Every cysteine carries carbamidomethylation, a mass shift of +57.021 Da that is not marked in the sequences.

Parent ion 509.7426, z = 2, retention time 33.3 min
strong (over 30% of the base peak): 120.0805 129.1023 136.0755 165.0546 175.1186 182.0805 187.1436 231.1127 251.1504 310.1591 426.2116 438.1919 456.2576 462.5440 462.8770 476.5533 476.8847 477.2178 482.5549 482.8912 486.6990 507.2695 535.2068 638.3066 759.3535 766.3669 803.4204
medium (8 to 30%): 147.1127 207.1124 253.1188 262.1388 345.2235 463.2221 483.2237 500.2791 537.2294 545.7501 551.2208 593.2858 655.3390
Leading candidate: HLQAGMQAY (near certain, 99%)
Formula: C44H67N13O13S | Cleavages seen: 5 of 8 | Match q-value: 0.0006 | Measured neutral mass: 1017.471 Da | Cleavage: one end was not made by the enzyme | Order taken from the database: H1-L2, Q3-G5
Peak identities: Imm-Y = 136.0755; y1+ = 182.0805; b2+ = 251.1504; y2+ = 253.1188; b5+ = 507.2695; b6+ = 638.3066; b7+ = 766.3669

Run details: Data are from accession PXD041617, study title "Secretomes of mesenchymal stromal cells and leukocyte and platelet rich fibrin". The sample was prepared from Homo sapiens. Conditioned media (48 h supplement-free culture or L-PRF), 3 kDa ultrafiltration, BCA assay, 10 µg protein trypsin digested; 0.5 µg peptides on Ultimate 3000 nano-LC with Orbitrap Exploris 480, label-free quantitation. The sample was digested using trypsin. Fragmentation used: HCD.